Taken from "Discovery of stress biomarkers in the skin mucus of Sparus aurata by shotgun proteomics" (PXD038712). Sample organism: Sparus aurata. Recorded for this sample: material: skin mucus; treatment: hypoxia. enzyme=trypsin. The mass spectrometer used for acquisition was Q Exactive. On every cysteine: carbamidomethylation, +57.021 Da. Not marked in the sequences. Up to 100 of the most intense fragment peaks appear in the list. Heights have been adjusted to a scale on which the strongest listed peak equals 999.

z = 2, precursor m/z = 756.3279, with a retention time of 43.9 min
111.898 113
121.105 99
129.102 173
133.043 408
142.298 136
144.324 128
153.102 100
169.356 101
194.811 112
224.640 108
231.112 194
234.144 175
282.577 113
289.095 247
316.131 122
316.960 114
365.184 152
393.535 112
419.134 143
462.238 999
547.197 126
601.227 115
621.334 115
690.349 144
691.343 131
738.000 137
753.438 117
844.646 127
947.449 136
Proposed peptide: EFCQQEVEPMSK, probability 90%
Elemental formula: C63H98N16O23S2; Theoretical neutral mass: 1510.6432 Da; Matched intensity: 52%; Observed mass: 1510.641 Da
Labelled peaks: 129.102 (y1-H2O), 133.043 (immonium C(cam)), 234.144 (y2), 316.131 (int PMS), 365.184 (y3), 419.134 (b3-H2O), 462.238 (y4), 547.197 (b4-H2O), 690.349 (y6), 947.449 (y8)